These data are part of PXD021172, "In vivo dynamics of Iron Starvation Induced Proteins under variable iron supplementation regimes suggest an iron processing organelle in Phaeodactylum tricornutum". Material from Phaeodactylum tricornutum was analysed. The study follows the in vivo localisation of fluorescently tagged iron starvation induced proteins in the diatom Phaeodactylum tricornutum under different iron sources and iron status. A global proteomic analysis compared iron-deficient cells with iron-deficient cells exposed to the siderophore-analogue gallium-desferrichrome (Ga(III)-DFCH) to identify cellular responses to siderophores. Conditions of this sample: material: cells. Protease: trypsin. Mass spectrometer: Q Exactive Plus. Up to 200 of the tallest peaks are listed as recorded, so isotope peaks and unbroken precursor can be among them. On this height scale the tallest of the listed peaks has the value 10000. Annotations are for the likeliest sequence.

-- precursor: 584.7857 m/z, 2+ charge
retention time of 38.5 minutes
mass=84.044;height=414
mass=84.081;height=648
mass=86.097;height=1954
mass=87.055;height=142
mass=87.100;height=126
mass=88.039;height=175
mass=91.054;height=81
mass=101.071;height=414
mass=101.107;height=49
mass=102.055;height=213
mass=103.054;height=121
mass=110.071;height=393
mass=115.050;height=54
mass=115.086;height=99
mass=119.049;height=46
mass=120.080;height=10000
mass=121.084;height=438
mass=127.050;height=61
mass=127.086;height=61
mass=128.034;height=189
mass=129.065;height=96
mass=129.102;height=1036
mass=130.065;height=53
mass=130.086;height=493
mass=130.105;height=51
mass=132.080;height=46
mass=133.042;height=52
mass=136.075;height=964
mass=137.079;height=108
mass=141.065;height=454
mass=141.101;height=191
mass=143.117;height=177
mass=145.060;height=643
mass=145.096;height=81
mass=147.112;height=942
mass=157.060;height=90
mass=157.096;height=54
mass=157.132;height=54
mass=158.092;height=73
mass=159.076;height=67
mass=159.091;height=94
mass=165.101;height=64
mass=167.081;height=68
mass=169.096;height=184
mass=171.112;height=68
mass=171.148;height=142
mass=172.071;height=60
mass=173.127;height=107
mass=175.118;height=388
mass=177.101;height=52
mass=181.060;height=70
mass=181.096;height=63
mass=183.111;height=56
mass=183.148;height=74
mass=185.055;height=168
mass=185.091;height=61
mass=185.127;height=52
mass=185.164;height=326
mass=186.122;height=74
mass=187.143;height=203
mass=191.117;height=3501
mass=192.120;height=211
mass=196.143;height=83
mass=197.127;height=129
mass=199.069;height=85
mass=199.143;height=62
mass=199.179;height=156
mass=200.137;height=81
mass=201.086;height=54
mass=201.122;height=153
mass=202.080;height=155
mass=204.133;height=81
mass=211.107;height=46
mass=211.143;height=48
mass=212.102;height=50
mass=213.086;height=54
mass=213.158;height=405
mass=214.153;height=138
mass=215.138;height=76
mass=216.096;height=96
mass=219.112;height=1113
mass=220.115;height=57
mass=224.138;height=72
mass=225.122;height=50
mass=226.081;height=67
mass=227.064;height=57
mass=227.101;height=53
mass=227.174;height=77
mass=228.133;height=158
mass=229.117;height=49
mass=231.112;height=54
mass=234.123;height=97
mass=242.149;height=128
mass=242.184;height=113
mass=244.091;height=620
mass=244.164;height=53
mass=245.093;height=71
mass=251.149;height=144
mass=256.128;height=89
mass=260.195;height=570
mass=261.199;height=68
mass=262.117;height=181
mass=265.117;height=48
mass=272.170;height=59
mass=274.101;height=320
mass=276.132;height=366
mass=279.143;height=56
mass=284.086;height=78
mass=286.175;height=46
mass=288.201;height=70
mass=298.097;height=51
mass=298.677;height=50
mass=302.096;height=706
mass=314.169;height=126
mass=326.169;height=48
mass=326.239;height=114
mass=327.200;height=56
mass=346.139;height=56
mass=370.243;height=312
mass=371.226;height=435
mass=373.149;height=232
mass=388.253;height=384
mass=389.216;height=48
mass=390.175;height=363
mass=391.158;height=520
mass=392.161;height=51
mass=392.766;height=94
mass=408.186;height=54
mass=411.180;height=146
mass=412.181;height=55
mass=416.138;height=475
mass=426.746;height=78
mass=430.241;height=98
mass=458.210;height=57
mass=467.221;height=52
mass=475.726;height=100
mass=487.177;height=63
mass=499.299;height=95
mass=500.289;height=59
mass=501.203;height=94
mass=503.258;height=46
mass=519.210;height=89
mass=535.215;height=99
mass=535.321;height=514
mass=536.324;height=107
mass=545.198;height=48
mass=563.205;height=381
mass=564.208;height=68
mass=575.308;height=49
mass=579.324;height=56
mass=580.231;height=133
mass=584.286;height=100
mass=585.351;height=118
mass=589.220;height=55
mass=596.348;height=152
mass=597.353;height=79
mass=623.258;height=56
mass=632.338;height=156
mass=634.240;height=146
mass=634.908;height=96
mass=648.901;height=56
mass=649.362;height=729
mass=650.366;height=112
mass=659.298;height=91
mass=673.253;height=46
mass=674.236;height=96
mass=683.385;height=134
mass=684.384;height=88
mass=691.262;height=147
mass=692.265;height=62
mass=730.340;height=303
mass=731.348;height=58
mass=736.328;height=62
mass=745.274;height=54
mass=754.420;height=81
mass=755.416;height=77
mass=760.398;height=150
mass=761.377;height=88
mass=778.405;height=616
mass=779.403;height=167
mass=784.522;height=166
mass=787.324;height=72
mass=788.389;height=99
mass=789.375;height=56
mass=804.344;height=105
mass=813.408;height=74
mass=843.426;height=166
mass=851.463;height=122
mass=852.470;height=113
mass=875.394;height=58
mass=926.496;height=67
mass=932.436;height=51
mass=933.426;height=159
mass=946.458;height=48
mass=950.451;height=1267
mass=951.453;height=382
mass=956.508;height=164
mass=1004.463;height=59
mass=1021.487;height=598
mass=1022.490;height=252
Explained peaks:
ion	m/z
y_1	147.11
y_2	260.20
y_3	388.25
y_4	535.32
y_5	649.36
y_6	778.41
y_7	950.45
y_7++	475.73
y_8	1021.49
b_2	219.11
b_3	391.16
b_5	634.24
y_1-H2O	129.10
y_1-NH3	130.09
y_2-H2O	242.18
y_3-H2O	370.24
y_3-NH3	371.23
y_5-NH3	632.34
y_6-H2O	760.40
y_6-NH3	761.38
y_7-H2O	932.44
y_7-NH3	933.43
y_7-NH3++	467.22
y_8-NH3	1004.46
b_3-H2O	373.15
a_2	191.12
QL-CO internal	214.15
AD[+57.0215]-CO internal	216.10
NF-CO internal	234.12
QL internal	242.15
AD[+57.0215] internal	244.09
NF internal	262.12
D[+57.0215]E-CO internal	274.10
FQ internal	276.13
D[+57.0215]E-H2O internal	284.09
D[+57.0215]E internal	302.10
FQL internal	389.22
NFQ internal	390.18
D[+57.0215]EN internal	416.14
AD[+57.0215]EN internal	487.18
NFQL internal	503.26
D[+57.0215]ENF internal	563.21
imm. E-H2O	84.04
imm. K-NH3	84.08
imm. L/I	86.10
imm. N	87.06
imm. Q	101.07
imm. K	101.11
imm. E	102.06
imm. F	120.08
imm. L/I M+1	87.10
imm. F M+1	121.08
y_1-H2O M+1	130.11
a_2 M+1	192.12
b_2 M+1	220.12
AD[+57.0215] internal M+1	245.09
y_2 M+1	261.20
b_3 M+1	392.16
y_4 M+1	536.32
D[+57.0215]ENF internal M+1	564.21
y_5 M+1	650.37
y_6 M+1	779.40
y_7 M+1	951.45
y_8 M+1	1022.49
Peptide candidates:
1) FAD[+57.0215]ENFQLK (90%)
Theoretical neutral mass: 1167.5560 Da; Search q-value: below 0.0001; Protein: Peptidyl-prolyl cis-trans isomerase (PTTT1_LOCUS1991, A0A8J9SMB7); Position in protein: 18-26; Species: Phaeodactylum tricornutum; Residues the ladder does not order: none